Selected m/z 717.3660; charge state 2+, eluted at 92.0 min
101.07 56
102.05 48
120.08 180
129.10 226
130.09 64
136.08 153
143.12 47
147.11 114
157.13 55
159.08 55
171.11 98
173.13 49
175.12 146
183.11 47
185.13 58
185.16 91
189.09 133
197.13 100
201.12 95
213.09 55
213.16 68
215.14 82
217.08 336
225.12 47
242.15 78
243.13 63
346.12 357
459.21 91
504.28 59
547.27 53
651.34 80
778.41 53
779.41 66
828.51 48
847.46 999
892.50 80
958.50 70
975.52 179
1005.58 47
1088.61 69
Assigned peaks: [(847.46, "y7"), (346.12, "b3"), (217.08, "b2"), (120.08, "F immonium"), (975.52, "y8"), (175.12, "y1"), (189.09, "a2"), (197.13, "int PV"), (201.12, "int SI"), (459.21, "b4"), (215.14, "int EL-CO"), (651.34, "y5"), (242.15, "int LQ"), (958.50, "y8-NH3"), (1088.61, "y9"), (243.13, "int EL"), (504.28, "y4"), (101.07, "Q immonium"), (173.13, "int SI-CO"), (102.05, "E immonium"), (183.11, "int SI-H2O"), (225.12, "int EL-H2O")]
Proposed peptide: SEELQPVFSIER, confident, 99%
Chemical formula: C63H100N16O22
Error: -1.6 ppm
Matched intensity: 70%
Measured neutral mass: 1432.717 Da
Residues whose order the peaks leave open: S1-E2, P6-V7, S9-E11

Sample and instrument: Digestion enzyme: trypsin. Spectra were recorded on Q Exactive Plus using HCD fragmentation.